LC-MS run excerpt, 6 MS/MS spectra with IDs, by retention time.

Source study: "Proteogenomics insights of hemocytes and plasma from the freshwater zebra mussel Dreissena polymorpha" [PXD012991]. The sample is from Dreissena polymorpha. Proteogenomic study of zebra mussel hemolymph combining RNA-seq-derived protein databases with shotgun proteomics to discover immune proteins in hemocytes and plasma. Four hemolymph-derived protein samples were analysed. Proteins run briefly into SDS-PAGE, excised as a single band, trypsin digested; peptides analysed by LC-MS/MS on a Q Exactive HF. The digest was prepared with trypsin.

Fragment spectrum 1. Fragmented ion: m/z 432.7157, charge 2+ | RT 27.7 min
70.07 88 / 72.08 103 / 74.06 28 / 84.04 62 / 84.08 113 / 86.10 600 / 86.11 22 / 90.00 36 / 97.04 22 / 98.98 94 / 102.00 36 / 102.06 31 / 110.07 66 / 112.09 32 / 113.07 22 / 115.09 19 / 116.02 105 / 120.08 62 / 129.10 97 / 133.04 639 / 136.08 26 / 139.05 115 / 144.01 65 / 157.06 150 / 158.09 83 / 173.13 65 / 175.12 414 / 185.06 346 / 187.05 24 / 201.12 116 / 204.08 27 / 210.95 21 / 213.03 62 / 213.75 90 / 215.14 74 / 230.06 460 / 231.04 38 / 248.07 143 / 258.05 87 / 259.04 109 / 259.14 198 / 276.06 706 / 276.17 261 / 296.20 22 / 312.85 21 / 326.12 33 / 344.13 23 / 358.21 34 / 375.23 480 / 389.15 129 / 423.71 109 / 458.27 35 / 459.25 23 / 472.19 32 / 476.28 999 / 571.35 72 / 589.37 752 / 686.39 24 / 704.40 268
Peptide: C(+57.02)DLTVTR (very strong)
Peak annotations: y1 175.12, y2 276.17, y3 375.23, y4 476.28, y5 589.37, y6 704.40, b2 276.06, b3 389.15, y1-17 158.09, y2-17 259.14, y3-17 358.21, y4-18 458.27, y5-18 571.35, y6-18 686.39, b2-18 258.05, b4-18 472.19, a1 133.04, a2 248.07, precursor-18(2+) 423.71, internal TV-28 173.13, internal TV 201.12, internal LT 215.14, imm. V 72.08, imm. T 74.06, imm. L/I 86.10, imm. R-17 112.09

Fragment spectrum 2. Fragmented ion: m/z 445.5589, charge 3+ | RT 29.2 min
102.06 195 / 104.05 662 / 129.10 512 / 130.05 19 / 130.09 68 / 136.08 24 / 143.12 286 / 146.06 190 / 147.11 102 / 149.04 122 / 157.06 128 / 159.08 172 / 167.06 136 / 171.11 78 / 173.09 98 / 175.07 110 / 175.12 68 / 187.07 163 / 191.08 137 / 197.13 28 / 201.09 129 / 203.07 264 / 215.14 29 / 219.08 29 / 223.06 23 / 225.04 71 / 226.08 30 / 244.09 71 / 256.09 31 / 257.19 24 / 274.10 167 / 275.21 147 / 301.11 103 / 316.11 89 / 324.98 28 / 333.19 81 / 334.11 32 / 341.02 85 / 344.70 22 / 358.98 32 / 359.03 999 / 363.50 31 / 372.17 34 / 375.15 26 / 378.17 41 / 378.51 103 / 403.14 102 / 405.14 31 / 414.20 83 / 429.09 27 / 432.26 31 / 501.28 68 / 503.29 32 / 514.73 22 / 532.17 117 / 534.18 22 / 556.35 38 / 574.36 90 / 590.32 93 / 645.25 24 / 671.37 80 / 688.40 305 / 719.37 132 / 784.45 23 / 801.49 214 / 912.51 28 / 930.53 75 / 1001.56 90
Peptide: MSDAEINEGLKK (very strong)
Peak annotations: y1 147.11, y2 275.21, y5 574.36, y6 688.40, y6(2+) 344.70, y7 801.49, y8 930.53, y9 1001.56, y9(2+) 501.28, b2 219.08, b3 334.11, b4 405.14, b5 534.18, y1-18 129.10, y1-17 130.09, y5-18 556.35, y6-17 671.37, y7-17 784.45, y8-18 912.51, a2 191.08, internal SDA-18 256.09, internal SDA 274.10, internal NEG 301.11, internal DAE 316.11, internal SDAE 403.14, internal INEG 414.20, imm. E 102.06, imm. M 104.05

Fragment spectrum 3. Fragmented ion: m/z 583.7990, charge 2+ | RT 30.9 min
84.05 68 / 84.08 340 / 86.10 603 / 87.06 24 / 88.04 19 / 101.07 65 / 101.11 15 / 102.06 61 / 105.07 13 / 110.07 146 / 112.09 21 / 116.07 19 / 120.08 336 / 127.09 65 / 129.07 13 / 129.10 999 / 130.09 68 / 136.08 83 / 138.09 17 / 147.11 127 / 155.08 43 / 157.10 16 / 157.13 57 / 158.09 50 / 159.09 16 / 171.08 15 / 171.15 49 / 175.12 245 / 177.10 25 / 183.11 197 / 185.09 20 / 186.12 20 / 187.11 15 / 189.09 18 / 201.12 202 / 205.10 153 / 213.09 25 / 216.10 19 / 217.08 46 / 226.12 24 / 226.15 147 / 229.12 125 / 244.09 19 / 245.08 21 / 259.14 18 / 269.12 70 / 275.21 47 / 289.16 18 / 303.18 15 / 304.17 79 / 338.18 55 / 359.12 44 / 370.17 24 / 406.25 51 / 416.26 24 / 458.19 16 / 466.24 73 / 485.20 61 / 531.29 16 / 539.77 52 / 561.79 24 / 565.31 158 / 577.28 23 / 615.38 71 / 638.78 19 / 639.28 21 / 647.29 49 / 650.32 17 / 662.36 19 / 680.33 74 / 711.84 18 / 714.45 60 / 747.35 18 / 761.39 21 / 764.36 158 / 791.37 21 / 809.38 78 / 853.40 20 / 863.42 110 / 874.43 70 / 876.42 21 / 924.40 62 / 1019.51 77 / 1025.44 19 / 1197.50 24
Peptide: FGVVNEDMKK (very strong)
Peak annotations: y1 147.11, y2 275.21, y3 406.25, y5 650.32, y6 764.36, y7 863.42, y9 1019.51, b2 205.10, b3 304.17, y1-18 129.10, y1-17 130.09, y6-17 747.35, a2 177.10, imm. E-18 84.05, imm. K-17 84.08, imm. N 87.06, imm. D 88.04, imm. K 101.11, imm. E 102.06, imm. F 120.08

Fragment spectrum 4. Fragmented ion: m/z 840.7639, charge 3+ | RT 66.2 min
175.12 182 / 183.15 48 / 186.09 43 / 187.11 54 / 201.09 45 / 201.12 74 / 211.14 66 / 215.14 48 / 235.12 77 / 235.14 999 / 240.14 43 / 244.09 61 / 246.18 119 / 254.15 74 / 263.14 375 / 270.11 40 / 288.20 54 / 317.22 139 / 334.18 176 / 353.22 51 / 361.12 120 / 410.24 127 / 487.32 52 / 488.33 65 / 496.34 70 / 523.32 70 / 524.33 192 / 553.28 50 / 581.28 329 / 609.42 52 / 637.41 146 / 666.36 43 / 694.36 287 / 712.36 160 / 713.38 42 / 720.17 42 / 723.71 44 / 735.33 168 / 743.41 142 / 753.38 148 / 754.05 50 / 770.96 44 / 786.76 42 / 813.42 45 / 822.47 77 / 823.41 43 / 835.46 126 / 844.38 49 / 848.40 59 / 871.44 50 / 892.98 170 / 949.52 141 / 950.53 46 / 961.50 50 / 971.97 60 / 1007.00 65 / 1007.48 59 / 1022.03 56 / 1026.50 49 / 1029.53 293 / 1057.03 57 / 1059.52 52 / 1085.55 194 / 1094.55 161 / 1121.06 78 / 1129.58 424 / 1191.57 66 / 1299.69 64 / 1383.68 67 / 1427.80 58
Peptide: YVAEC(+57.02)LDEIKNELRQENVAVK (very strong)
Peak annotations: y2 246.18, y3 317.22, y11 1299.69, y12 1427.80, y14(2+) 835.46, y15(2+) 892.98, y16(2+) 949.52, y17(2+) 1029.53, y19(2+) 1129.58, y19(3+) 753.38, b2 263.14, b3 334.18, y18-17(2+) 1085.55, y19-17(2+) 1121.06, a2 235.14, internal AE 201.09, internal NE 244.09, internal AEC(+57.02) 361.12

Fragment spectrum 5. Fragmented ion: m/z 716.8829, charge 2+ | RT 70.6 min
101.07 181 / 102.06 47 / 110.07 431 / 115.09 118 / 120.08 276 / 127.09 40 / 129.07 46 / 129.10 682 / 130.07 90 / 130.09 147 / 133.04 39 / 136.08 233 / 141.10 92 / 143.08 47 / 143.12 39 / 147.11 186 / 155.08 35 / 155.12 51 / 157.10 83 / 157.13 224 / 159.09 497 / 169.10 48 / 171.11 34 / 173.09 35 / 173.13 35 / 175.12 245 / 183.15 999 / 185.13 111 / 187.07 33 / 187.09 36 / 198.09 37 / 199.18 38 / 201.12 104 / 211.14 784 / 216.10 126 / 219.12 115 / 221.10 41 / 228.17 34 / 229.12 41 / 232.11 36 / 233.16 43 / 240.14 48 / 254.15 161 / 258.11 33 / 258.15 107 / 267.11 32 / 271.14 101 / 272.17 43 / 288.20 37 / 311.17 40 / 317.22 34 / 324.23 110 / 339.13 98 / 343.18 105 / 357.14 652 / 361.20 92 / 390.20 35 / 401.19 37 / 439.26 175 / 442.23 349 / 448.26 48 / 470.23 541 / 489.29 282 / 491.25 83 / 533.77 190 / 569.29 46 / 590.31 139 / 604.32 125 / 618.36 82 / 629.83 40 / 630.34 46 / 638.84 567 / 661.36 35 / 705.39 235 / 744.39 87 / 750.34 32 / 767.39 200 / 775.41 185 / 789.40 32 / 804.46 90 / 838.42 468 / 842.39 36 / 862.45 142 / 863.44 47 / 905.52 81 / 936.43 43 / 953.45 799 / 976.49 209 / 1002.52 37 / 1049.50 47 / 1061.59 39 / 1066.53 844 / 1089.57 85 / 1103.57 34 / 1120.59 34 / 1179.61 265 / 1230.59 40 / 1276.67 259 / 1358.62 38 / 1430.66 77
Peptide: GVPLLDAYDKWR (very strong)
Peak annotations: y1 175.12, y2 361.20, y3 489.29, y4 604.32, y5 767.39, y6 838.42, y7 953.45, y8 1066.53, y8(2+) 533.77, y9 1179.61, y9(2+) 590.31, y10 1276.67, y10(2+) 638.84, b2 157.10, b3 254.15, b11(2+) 629.83, y8-17 1049.50, a2 129.10, internal PL-28 183.15, internal DA 187.07, internal LD-28 201.12, internal PL 211.14, internal LD 229.12, internal PLL 324.23, internal PLLD 439.26, imm. Y 136.08, imm. W 159.09, b11(2+) iso1 630.34

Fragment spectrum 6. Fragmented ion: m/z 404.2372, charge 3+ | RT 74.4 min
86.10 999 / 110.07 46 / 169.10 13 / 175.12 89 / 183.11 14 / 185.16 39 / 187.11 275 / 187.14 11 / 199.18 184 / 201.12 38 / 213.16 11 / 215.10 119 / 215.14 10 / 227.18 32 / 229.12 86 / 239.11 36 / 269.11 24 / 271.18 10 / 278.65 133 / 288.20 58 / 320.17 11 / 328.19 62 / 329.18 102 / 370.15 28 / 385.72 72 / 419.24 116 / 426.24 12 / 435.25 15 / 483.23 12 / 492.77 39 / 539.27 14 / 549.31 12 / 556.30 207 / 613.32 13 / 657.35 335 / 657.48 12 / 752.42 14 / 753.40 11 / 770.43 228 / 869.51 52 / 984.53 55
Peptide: ILDVLTHMLR (very strong)
Peak annotations: y1 175.12, y2 288.20, y3 419.24, y4 556.30, y4(2+) 278.65, y5 657.35, y5(2+) 329.18, y6 770.43, y6(2+) 385.72, y7 869.51, y7(2+) 435.25, y8 984.53, y8(2+) 492.77, y9(2+) 549.31, b2 227.18, y2-17 271.18, y4-17 539.27, y5-18(2+) 320.17, y6-18 752.42, y6-17 753.40, y7-18(2+) 426.24, a2 199.18, internal VL-28 185.16, internal DV-28 187.11, internal LT-28 187.14, internal LD-28 201.12, internal VL 213.16, internal DV 215.10, internal LT 215.14, internal LD 229.12, internal TH 239.11, internal HM 269.11, internal LDV 328.19, internal THM 370.15, imm. L/I 86.10, imm. H 110.07